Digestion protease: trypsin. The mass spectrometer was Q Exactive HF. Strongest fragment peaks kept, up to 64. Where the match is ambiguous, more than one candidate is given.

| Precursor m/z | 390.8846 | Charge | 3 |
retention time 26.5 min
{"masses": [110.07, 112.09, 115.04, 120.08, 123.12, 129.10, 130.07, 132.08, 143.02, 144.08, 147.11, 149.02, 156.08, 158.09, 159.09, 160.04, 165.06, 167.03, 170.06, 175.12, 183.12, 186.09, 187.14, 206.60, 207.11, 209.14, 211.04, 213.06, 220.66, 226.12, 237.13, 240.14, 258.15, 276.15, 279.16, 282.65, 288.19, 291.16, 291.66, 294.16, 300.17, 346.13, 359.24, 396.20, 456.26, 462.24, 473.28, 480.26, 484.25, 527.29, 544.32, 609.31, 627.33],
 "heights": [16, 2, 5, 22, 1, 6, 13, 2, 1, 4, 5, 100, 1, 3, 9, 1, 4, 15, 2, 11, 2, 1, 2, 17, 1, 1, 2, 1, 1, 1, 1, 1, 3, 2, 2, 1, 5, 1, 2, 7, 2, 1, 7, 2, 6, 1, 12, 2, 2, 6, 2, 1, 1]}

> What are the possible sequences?
GVHVSFANALR
Match confidence: high, 99%

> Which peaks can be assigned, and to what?
  110.07 immonium H
  112.09 immonium R-NH3
  120.08 immonium F
  129.10 a(2)
  158.09 y(1)-NH3
  175.12 y(1)
  276.15 b(3)-H2O
  294.16 b(3)
  359.24 y(3)
  456.26 y(4)-NH3
  462.24 b(5)-H2O
  473.28 y(4)
  480.26 b(5)
  527.29 y(5)-NH3
  544.32 y(5)
  609.31 b(6)-H2O
  627.33 b(6)

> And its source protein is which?
DNA-directed RNA polymerase subunit Rpo3 (rpo3, Q8U0E4), residues 22 to 32.

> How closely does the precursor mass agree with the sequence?
We calculate m/z 390.8841, so the error is +1.2 ppm.

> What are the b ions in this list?
b3, b5 and b6.